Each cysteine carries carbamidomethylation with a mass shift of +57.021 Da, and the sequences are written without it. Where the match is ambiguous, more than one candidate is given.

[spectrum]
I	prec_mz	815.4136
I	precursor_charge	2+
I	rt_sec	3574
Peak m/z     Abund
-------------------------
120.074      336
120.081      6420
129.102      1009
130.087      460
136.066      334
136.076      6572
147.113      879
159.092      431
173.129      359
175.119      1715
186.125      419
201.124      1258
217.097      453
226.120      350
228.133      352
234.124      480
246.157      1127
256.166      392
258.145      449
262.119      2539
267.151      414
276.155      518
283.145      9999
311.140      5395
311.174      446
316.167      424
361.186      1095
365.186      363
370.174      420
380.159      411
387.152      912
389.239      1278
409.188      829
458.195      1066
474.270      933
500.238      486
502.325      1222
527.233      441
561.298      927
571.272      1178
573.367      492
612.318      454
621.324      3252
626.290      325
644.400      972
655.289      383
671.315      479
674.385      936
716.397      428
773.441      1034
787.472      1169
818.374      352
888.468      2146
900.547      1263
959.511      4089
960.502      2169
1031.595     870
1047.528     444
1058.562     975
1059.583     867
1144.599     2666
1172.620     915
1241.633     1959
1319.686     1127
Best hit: YFFNVADEAALLEK
Match confidence: secure, 99%
Modifications: none | Chemical formula: C77H112N16O23 | Monoisotopic mass: 1628.8086 Da | Share of listed intensity explained: 61% | Bond coverage: 11 of 13 | Stretches of unproven order: Y1-F2, N4-V5
Peak annotations: y1 +K 147.113; y2 +E 276.155; y3 +L 389.239; y4 +L 502.325; y5 +A 573.367; y6 +A 644.400; y7 +E 773.441; y8 +D 888.468; y9 +A 959.511; y11 +NV 1172.620; y12 +F 1319.686; b2 +YF 311.140; b5 +FNV 671.315; y1-H2O 129.102; y1-NH3 130.087; y2-H2O 258.145; a2 283.145; int. FN-CO 234.124; int. AAL 256.166; int. FN 262.119; int. FNV 361.186; int. ADEA 387.152; int. FFN 409.188; immonium F 120.081; immonium Y 136.076

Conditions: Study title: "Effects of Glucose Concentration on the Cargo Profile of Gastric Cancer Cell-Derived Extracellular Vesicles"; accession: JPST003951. The sample is from Mus musculus. Experimental condition: strain: GAN-KP gastric cancer cells; material: extracellular vesicles from conditioned medium. Digestion of the proteins employed trypsin. MS/MS acquired on Q Exactive.